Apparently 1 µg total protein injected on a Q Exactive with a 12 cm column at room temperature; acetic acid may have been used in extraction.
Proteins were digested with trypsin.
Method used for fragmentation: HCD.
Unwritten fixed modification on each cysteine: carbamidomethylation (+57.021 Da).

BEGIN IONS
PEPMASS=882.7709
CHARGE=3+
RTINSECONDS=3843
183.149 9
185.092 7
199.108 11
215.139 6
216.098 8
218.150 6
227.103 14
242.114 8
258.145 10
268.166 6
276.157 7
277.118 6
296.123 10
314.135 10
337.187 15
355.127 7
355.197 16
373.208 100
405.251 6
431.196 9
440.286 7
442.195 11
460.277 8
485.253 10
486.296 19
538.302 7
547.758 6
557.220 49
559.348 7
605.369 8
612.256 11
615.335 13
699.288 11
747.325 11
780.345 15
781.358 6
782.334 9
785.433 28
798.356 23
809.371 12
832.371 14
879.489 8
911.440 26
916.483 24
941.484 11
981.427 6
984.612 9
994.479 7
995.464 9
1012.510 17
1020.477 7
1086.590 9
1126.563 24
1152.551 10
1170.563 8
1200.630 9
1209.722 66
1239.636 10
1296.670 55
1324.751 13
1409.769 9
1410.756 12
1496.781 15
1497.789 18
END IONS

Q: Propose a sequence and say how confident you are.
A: SQMHQSVITGTFENGLMGIEIPEK
Est. probability: 99%
Also possible: none

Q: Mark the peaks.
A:
mz,ion
276.16,y2
373.21,y3
486.30,y4
615.34,y5
785.43,y7
916.48,y8
1086.59,y10
1200.63,y11
216.10,b2
612.26,b5
699.29,b6
798.36,b7
911.44,b8
1170.56,b11
809.37,b15 2+
258.15,y2-H2O
355.20,y3-H2O
780.35,b7-H2O
994.48,b9-H2O
995.46,b9-NH3
1152.55,b11-H2O
431.20,internal MGIE

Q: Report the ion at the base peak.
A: That's y3 at m/z 373.208, in other words the last 3 residues (PEK), charge 1+.

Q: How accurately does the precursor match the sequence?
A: Calculated m/z: 882.7683; error: +3.0 ppm.